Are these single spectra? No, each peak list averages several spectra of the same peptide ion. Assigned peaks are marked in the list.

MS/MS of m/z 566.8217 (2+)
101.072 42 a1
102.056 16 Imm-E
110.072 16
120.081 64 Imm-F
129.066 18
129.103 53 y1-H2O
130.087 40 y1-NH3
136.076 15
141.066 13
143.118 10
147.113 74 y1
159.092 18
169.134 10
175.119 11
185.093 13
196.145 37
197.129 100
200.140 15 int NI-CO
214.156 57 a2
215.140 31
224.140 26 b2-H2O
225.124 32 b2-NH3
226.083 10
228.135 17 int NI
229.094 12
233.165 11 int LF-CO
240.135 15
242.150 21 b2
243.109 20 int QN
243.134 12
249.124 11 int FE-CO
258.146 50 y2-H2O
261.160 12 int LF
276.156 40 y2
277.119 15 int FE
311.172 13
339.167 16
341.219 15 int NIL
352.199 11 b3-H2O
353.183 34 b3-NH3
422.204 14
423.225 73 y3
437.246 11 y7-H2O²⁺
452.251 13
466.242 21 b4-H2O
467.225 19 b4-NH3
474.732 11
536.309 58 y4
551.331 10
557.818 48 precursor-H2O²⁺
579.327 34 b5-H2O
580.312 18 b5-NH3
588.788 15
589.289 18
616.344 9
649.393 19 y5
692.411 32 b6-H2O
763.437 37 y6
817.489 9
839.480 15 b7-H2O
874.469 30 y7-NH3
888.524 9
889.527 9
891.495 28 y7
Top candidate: QLQNILFEK 0.99
Modified residues: none; Formula: C52H85N13O15; Bond coverage: 7 of 8; Order taken from the database: Q1-L2

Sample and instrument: Species of origin: Escherichia coli. MS2 fragmentation method: HCD.